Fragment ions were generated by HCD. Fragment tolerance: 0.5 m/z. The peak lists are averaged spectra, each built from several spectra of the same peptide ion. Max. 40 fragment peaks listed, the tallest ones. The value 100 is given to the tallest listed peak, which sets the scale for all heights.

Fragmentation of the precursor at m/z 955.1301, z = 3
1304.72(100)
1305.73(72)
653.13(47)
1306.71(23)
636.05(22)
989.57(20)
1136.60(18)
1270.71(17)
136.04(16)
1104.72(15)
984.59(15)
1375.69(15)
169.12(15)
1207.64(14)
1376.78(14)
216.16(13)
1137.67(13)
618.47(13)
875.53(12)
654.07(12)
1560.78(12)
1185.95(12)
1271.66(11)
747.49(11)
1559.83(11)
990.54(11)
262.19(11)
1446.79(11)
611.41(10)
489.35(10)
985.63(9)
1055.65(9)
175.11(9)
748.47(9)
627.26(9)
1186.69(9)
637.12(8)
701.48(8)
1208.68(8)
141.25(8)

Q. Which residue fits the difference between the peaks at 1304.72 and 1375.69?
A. The interval measures 70.97 and matches alanine (A), residue mass 71.04.

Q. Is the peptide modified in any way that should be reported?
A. None to report.

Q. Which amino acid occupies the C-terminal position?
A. Residue: arginine (R).

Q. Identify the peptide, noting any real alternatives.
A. SQAGGYHIGITNAFAAPAFNQEENISR [0.99]

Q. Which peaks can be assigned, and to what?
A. 136.04 imm Y, 175.11 y1, 216.16 b2, 262.19 y2, 489.35 y4, 618.47 y5, 636.05 b13(2+), 653.13 y11(2+), 701.48 b7, 747.49 y6, 875.53 y7, 984.59 b10, 985.63 b10+i, 989.57 y8, 990.54 y8+i, 1136.60 y9, 1137.67 y9+i, 1207.64 y10, 1208.68 y10+i, 1270.71 b13, 1271.66 b13+i, 1304.72 y11, 1305.73 y11+i, 1375.69 y12, 1376.78 y12+i, 1446.79 y13, 1559.83 b16, 1560.78 b16+i

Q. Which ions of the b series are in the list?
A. b2, b7, b10, b13 and b16.

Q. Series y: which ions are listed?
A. y1, y2, y4, y5, y6, y7, y8, y9, y10, y11, y12 and y13.

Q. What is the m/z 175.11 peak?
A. Assignment for m/z 175.11: y1, i.e. the last residue (R), charge 1+.

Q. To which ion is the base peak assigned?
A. The ion observed at m/z 1304.72 is y11. It represents the last 11 residues (PAFNQEENISR), charge 1+.